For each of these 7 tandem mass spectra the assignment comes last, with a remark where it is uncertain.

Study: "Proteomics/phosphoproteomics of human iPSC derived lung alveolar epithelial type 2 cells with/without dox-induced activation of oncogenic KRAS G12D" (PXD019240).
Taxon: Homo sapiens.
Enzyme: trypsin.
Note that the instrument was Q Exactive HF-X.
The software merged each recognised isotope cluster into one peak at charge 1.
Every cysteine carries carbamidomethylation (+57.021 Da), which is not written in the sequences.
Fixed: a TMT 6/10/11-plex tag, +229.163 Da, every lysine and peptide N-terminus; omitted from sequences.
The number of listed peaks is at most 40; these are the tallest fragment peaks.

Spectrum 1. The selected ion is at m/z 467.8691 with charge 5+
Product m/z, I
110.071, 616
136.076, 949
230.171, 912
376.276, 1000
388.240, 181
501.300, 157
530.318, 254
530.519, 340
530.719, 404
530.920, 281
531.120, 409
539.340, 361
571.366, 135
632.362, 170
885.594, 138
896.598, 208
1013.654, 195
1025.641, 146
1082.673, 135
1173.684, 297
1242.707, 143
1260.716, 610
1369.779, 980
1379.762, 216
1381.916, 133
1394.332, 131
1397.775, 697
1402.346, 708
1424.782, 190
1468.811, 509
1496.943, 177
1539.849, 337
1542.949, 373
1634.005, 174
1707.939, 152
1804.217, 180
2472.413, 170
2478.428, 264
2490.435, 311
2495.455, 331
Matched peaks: 110.07 [imm H] | 136.08 [imm Y] | 230.17 [cleaved tag] | 376.28 [y1] | 539.34 [y2] | 885.59 [b5] | 1013.65 [b6] | 1173.68 [b7] | 1242.71 [b8-H2O] | 1260.72 [b8] | 1369.78 [a9] | 1379.76 [b9-H2O] | 1397.78 [b9] | 1468.81 [b10] | 1539.85 [b11] | 1707.94 [b13-H2O]
Best candidate: GKVAAQCSHAAVSAYK 99%

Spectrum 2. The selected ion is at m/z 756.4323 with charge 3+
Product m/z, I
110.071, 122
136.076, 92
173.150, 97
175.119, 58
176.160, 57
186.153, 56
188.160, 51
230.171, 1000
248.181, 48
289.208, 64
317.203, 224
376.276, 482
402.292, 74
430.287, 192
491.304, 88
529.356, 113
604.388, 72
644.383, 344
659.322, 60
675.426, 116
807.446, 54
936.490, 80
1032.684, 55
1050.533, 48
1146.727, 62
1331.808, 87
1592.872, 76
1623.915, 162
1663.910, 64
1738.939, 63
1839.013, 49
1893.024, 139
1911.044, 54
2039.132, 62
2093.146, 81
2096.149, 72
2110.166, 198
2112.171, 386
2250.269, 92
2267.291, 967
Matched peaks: 136.08 [imm Y] | 230.17 [cleaved tag] | 289.21 [a1] | 317.20 [b1] | 376.28 [y1] | 402.29 [a2] | 430.29 [b2] | 491.30 [y2] | 529.36 [b3] | 604.39 [y3] | 644.38 [b4] | 675.43 [y4] | 807.45 [b5] | 936.49 [b6] | 1032.68 [y5] | 1050.53 [b7] | 1146.73 [y6] | 1331.81 [y8] | 1592.87 [b10] | 1623.92 [y10] | 1663.91 [b11] | 1738.94 [y11] | 2267.29 [p]
Best candidate: SLVDYENANKALDK 99%

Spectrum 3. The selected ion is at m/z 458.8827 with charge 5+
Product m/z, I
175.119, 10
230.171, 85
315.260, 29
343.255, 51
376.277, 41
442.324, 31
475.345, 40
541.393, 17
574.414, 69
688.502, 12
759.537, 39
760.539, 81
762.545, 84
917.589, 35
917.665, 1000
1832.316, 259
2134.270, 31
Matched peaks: 175.12 [y1] | 230.17 [cleaved tag]
Best candidate: FLSDKVVKRPEER 60%; IVASSAMGLVNKDIGK 10%; something else 30%

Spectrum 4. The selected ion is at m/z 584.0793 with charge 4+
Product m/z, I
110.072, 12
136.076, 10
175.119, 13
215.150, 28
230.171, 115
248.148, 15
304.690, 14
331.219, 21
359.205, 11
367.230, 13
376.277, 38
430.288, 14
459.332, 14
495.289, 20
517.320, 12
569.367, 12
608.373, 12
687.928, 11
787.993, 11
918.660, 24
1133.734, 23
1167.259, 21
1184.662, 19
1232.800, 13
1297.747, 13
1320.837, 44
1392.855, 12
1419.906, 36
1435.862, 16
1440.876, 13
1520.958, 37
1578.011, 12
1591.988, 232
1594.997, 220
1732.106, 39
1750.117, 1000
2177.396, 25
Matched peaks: 110.07 [imm H] | 230.17 [cleaved tag] | 248.15 [b2²⁺] | 304.69 [b3²⁺] | 367.23 [b1] | 376.28 [y1] | 495.29 [b2] | 608.37 [b3] | 1184.66 [y8] | 1297.75 [y9]
Best candidate: HQLLEADISAHEDRLK 90%

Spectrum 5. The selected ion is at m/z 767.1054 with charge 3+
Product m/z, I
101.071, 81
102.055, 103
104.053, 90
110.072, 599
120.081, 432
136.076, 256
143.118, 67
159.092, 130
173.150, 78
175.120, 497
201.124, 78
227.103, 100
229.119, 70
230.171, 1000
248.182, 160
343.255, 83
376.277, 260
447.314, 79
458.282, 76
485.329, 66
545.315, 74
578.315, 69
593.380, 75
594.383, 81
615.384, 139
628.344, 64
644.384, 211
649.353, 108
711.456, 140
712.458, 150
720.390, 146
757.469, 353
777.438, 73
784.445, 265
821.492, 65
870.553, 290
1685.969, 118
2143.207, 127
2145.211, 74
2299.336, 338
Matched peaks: 102.06 [imm E] | 104.05 [imm M] | 175.12 [y1] | 230.17 [cleaved tag] | 343.26 [b1] | 458.28 [b2] | 545.32 [b3] | 644.38 [b4] | 757.47 [b5] | 784.45 [y7] | 870.55 [b6]
Best candidate: LDSVLLLSSMNLPGGELRR 90%

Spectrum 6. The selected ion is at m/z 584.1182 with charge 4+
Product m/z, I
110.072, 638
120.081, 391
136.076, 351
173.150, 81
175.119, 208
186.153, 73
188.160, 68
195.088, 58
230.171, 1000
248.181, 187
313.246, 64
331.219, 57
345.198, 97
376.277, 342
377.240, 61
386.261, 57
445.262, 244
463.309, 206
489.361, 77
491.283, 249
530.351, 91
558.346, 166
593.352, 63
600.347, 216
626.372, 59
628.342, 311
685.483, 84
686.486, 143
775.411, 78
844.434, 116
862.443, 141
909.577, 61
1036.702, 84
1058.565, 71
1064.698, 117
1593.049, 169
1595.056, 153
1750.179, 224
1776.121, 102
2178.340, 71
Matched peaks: 120.08 [imm F] | 175.12 [y1] | 230.17 [cleaved tag] | 331.22 [b1] | 445.26 [b2] | 530.35 [a3] | 558.35 [b3] | 1776.12 [y11]
Best candidate: TNLPIFKLKESTVR 90%

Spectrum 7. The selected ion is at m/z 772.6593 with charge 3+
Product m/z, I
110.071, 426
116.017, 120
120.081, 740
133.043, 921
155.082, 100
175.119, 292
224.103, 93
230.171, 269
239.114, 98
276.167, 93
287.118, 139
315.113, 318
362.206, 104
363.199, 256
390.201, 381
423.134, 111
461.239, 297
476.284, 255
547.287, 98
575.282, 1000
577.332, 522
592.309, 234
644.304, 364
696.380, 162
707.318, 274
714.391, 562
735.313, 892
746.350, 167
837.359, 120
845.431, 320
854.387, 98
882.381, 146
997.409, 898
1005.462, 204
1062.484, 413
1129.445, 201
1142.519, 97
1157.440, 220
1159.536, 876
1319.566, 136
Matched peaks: 110.07 [imm H] | 120.08 [imm F] | 133.04 [imm C(cam)] | 155.08 [int. PG] | 175.12 [y1] | 230.17 [cleaved tag] | 239.11 [int. HT] | 276.17 [y2] | 315.11 [int. CPG] | 362.21 [a1] | 363.20 [y3] | 390.20 [b1] | 423.13 [int. CFD] | 461.24 [b2] | 476.28 [y4] | 547.29 [a3] | 575.28 [b3] | 577.33 [y5] | 696.38 [y6-H2O] | 707.32 [a4] | 714.39 [y6] | 735.31 [b4] | 845.43 [y7] | 854.39 [a5] | 882.38 [b5] | 997.41 [b6] | 1005.46 [y8] | 1062.48 [y9] | 1129.45 [a7] | 1142.52 [y10-NH3] | 1157.44 [b7] | 1159.54 [y10] | 1319.57 [y11]
Best candidate: CANCFDCPGCMHTLSTR 99%